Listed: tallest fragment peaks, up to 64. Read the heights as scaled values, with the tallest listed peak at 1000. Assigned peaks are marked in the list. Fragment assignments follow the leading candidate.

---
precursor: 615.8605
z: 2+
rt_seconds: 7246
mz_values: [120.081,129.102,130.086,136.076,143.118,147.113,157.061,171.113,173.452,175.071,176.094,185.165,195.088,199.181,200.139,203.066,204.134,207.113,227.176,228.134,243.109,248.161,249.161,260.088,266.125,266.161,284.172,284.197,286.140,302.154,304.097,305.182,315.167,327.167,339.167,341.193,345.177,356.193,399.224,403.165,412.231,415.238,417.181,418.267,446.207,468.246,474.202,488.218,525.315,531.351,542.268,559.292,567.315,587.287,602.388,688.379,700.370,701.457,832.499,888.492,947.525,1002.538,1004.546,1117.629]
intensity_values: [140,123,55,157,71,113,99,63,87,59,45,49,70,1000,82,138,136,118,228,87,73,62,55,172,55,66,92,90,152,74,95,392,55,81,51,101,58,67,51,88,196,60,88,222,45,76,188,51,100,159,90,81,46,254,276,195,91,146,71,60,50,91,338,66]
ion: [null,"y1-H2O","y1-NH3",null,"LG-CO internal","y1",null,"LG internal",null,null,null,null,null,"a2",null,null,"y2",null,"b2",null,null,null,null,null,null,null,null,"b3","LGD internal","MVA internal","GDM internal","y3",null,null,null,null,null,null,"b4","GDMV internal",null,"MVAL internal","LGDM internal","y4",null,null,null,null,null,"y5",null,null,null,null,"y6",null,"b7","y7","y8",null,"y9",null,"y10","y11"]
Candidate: LLGDMVALITGK [99%]
Elemental formula: C55H99N13O16S
Precursor mass error: +0.9 ppm
Matched intensity: 54%
Backbone bonds with an ion: 11 of 11
Observed mass: 1229.706 Da
Probable co-eluting peptide: SDGLQNLINSIYIAGHK, 3+, precursor 615.00. Ions: b2 203.066, b3 260.088, y2 284.172, y3 341.193, y4 412.231, y5 525.315, y6 688.379, y8 888.492, y9 1002.538

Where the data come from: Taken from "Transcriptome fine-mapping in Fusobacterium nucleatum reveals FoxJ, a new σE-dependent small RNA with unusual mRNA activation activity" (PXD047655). The origin of the sample is Fusobacterium nucleatum subsp. nucleatum ATCC 23726. The study maps transcript 5' and 3' ends in Fusobacterium nucleatum and characterises FoxJ, a sigma E-dependent small RNA. Proteomics compared cells overexpressing FoxJ from a plasmid with empty-plasmid controls, by analysis of an excised SDS gel band and by label-free total proteome analysis. Sample details: strain: ATCC 23726; material: cells; genome: NZ_CP028109.1. The peptides result from digestion with trypsin. Note that the data were acquired on Orbitrap Fusion with HCD fragmentation.